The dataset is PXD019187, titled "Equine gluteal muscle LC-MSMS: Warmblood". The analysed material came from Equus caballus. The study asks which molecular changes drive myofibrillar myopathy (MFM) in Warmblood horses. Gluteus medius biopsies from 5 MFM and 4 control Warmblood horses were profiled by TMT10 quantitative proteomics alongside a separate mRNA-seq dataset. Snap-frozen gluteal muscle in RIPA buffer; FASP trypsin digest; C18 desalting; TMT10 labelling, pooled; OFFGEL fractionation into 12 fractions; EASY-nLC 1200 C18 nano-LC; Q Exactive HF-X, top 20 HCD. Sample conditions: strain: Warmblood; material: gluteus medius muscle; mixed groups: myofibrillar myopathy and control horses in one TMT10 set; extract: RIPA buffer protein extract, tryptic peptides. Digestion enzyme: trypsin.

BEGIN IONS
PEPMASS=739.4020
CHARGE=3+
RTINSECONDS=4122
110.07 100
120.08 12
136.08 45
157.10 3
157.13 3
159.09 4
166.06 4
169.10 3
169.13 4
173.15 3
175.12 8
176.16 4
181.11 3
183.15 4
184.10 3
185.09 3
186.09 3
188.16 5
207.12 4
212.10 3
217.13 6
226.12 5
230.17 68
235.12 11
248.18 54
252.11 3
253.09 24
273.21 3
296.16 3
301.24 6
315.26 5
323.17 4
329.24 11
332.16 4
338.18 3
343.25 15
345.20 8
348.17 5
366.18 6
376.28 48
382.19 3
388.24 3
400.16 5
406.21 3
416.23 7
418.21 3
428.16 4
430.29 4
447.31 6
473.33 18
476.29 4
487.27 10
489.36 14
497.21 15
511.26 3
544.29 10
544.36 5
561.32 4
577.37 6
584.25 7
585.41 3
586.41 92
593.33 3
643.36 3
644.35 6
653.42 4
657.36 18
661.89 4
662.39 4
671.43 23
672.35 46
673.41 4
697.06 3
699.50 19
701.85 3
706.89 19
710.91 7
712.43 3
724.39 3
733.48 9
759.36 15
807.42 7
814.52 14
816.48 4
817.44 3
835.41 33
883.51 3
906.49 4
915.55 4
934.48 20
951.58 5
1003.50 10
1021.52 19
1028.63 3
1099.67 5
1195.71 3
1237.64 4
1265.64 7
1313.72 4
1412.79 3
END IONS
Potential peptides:
1. (+229.16)-DAAGQYVSPFHDIPLK(+229.16)	99%
Elemental formula: C97[13C]8H160N22[15N]2O28; Cleavages seen: 14 of 15; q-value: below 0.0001; Protein match: inorganic diphosphatase (PPA2, A0A3Q2I8U5); Residues: 51-66; Measured neutral mass: 2215.184 Da
Fragment assignments:
110.07,H immonium
120.08,F immonium
136.08,Y immonium
157.10,internal SP-CO
185.09,internal SP
186.09,internal GQ
230.17,cleaved tag
253.09,internal HD
332.16,internal SPF
345.20,b1+
366.18,internal HDI
376.28,y1+
382.19,internal PFH
388.24,a2+
400.16,internal FHD
416.23,b2+
476.29,y6++
487.27,b3+
489.36,y2+
497.21,internal PFHD
544.29,b4+
586.41,y3+
644.35,a5+
672.35,b5+
699.50,y4+
701.85,b11++
759.36,b12++
807.42,a6+
814.52,y5+
835.41,b6+
906.49,a7+
934.48,b7+
951.58,y6+
1003.50,b8-H2O+
1021.52,b8+
1195.71,y8+
1237.64,a10+
1265.64,b10+